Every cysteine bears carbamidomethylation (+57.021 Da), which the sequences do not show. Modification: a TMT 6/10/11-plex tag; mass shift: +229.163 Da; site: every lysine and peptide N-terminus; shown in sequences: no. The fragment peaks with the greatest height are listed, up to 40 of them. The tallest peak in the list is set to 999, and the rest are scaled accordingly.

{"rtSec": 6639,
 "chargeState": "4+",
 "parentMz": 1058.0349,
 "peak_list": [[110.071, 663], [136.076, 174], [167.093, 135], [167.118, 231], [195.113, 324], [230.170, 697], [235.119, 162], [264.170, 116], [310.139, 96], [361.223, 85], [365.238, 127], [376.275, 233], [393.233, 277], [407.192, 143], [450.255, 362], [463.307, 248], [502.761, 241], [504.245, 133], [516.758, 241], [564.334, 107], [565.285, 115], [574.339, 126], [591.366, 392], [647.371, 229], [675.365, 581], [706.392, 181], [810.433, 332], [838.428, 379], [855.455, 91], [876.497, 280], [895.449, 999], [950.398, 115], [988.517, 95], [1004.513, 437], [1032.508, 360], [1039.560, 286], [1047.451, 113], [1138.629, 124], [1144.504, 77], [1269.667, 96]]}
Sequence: YGPQYGHPPPPPPPPDYGPHADSPVLMVYGLDQSK, 90%
Modifications: only the fixed ones
Calculated monoisotopic mass: 4228.1134 Da
Bond coverage: 15 of 34
Protein match: Heterogeneous nuclear ribonucleoprotein L (Hnrnpl, Q8R081)
Taxon: Mus musculus
Stretches of unproven order: P3-Q4, P9-L26, G30-L31
Fragment matches:
H immonium: 110.07
Y immonium: 136.08
PP-28 internal: 167.12
PP internal: 195.11
tag ion: 230.17
HP internal: 235.12
PPD internal: 310.14
a1: 365.24
y1: 376.28
b1: 393.23
PPPD internal: 407.19
b2: 450.26
y2: 463.31
PPPPD internal: 504.25
b7^2: 516.76
b8^2: 565.29
y3-17: 574.34
y3: 591.37
a4: 647.37
b4: 675.37
y4: 706.39
a5: 810.43
b5: 838.43
y6: 876.50
b6: 895.45
a7: 1004.51
b7: 1032.51
y7: 1039.56
y8: 1138.63
y9: 1269.67

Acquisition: Material from Mus musculus was analysed. Conditions of this sample: strain: C57BL/6J background; material: hippocampus; time: postnatal day 20; extract: total proteome (phospho-enrichment flow-through), high-pH reversed-phase fraction; tmt mix: 5 control and 5 Ndr1/2 double knockout hippocampi; fraction: high-pH fraction 4. Cleaved with trypsin. Measured on Orbitrap Eclipse (HCD).